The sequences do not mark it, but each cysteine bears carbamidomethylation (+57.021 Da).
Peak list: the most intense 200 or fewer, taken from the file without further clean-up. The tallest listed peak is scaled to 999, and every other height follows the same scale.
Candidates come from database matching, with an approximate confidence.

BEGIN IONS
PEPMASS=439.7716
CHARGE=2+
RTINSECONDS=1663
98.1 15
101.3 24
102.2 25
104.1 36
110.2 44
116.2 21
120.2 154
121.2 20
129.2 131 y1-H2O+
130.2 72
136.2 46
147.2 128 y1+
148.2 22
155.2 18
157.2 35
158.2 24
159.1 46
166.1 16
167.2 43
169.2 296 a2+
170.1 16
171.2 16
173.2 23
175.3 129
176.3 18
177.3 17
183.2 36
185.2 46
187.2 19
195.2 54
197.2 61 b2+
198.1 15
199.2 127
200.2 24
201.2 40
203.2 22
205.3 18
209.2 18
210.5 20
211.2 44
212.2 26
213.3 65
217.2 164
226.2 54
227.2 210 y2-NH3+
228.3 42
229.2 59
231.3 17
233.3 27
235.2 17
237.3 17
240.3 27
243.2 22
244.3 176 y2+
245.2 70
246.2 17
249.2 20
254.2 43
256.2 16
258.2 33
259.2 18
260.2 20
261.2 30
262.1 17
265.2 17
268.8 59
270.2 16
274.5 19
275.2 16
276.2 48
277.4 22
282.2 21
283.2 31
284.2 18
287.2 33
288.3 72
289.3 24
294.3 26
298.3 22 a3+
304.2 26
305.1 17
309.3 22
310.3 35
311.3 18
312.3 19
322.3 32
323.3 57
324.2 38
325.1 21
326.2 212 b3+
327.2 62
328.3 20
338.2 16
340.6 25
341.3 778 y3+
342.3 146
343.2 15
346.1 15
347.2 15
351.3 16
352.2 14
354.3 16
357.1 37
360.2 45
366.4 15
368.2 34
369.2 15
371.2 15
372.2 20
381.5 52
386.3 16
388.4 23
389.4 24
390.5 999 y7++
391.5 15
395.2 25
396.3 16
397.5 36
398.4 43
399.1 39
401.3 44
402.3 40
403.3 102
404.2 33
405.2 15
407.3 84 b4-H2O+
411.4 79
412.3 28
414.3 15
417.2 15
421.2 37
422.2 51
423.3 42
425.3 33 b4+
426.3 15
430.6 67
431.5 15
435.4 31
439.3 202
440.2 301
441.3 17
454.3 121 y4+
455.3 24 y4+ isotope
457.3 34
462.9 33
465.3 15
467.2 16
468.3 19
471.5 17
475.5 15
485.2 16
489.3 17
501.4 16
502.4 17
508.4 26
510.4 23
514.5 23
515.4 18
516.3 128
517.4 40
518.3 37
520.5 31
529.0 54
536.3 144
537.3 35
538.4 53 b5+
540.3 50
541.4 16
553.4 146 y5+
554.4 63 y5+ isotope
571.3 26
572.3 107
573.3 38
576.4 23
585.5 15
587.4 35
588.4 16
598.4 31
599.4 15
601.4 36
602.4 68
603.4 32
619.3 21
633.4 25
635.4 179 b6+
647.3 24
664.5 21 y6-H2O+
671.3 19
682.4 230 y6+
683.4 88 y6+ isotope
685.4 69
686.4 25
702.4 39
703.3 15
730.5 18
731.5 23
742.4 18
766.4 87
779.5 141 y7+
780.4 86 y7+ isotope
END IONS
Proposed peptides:
- VPEVLPPK (0.99)
Mods: none
Theoretical neutral mass: 877.5273 Da
Explained intensity: 40%
Bond coverage: 7 of 7
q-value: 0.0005
Neutral mass: 877.529 Da
Stretches of unproven order: none

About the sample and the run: The sample derives from Homo sapiens. Sample details: material: skeletal muscle biopsy; clinical group: healthy (no neuromuscular disorder); extract: whole tissue protein lysate, tryptic digest. Proteins were digested with trypsin. Fragmentation by HCD; spectra measured on Orbitrap Fusion Lumos. Fragment m/z values are accurate only to about 0.5.